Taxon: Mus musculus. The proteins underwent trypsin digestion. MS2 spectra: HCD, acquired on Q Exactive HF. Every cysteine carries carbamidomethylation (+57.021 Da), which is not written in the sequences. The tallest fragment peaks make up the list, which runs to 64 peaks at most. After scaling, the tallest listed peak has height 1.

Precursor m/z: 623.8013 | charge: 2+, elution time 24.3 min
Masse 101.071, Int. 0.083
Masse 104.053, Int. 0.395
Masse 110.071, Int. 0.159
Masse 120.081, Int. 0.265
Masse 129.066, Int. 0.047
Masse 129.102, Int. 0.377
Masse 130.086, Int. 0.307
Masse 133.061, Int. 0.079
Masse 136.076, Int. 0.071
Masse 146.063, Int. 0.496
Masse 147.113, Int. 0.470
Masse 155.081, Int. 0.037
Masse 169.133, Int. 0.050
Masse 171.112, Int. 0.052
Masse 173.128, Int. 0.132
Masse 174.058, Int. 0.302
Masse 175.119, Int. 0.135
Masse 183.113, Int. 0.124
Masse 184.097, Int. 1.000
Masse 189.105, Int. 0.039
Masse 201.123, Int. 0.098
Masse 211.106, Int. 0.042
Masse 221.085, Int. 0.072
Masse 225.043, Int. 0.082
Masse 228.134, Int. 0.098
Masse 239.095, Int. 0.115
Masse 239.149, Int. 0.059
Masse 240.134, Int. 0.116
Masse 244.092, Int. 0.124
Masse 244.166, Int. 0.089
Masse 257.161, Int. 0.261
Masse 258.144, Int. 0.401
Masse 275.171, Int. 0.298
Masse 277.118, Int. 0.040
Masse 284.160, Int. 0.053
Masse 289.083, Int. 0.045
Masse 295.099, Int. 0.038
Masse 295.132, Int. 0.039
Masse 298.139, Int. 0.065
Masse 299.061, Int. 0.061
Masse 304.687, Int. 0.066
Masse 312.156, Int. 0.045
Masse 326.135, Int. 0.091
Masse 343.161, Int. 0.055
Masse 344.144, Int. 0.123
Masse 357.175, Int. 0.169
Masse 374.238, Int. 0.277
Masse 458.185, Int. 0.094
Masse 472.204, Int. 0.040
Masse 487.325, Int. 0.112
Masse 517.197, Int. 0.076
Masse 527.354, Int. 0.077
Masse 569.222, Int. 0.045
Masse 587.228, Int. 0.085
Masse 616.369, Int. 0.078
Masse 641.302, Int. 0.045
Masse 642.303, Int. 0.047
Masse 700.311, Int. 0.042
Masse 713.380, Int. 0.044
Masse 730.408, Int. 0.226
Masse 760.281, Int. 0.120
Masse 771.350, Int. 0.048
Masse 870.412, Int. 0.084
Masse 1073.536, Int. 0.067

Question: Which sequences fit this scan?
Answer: (+42.01)-MDK(+100.02)NELVQK
Confidence: high

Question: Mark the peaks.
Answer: {"Imm-Q": 101.071, "Imm-M": 104.053, "y1-H2O": 129.102, "y1-NH3": 130.086, "a1": 146.063, "y1": 147.113, "b1": 174.058, "internal VQ": 228.134, "internal NE": 244.092, "y4 2+": 244.166, "y2-H2O": 257.161, "y2-NH3": 258.144, "y2": 275.171, "b2": 289.083, "internal K(+100.02)N": 343.161, "internal DK(+100.02)": 344.144, "internal NEL": 357.175, "y3": 374.238, "internal DK(+100.02)N": 458.185, "internal K(+100.02)NE": 472.204, "y4": 487.325, "b3": 517.197, "internal DK(+100.02)NE": 587.228, "y5": 616.369, "y6-NH3": 713.380, "y6": 730.408, "b5": 760.281, "y8": 1073.536}

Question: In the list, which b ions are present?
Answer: b1, b2, b3 and b5.

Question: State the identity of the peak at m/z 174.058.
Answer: The signal at m/z 174.058 is annotated b1: the first residue (M), charge 1+.

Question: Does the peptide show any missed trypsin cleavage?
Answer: None were missed.